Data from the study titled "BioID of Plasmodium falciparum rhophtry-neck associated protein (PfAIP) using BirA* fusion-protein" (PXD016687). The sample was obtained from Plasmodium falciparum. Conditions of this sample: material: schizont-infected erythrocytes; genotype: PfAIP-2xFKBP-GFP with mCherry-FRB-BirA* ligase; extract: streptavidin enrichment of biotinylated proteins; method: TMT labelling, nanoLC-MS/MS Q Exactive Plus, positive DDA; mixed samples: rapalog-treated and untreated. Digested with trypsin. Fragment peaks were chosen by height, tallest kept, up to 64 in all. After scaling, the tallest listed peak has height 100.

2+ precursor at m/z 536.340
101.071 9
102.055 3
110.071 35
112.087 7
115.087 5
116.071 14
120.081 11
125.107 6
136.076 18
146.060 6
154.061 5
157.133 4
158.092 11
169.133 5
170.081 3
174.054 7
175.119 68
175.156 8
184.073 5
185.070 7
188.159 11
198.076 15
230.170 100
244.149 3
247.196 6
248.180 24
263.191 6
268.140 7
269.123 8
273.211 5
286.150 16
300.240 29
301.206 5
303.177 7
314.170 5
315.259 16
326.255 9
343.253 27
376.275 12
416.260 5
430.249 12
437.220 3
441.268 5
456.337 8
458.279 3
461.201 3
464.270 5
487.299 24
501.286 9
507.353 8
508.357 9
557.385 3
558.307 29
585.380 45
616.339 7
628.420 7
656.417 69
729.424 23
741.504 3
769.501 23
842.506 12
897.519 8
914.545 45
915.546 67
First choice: (+229.16)-LIEAIQR [0.99]
Formula: C45[13C]4H87N12[15N]O13; Protein's organism: Plasmodium falciparum; Peptide ends: one end was not made by the enzyme
Explained peaks: 175.119 (y1), 303.177 (y2), 416.260 (y3), 487.299 (y4), 616.339 (y5), 729.424 (y6), 343.253 (b1), 456.337 (b2), 585.380 (b3), 656.417 (b4), 769.501 (b5), 158.092 (y1-NH3), 286.150 (y2-NH3), 315.259 (a1), 557.385 (a3), 628.420 (a4), 741.504 (a5), 314.170 (int IEA), 101.071 (Imm-Q), 102.055 (Imm-E), 112.087 (Imm-R-NH3), 230.170 (whole tag)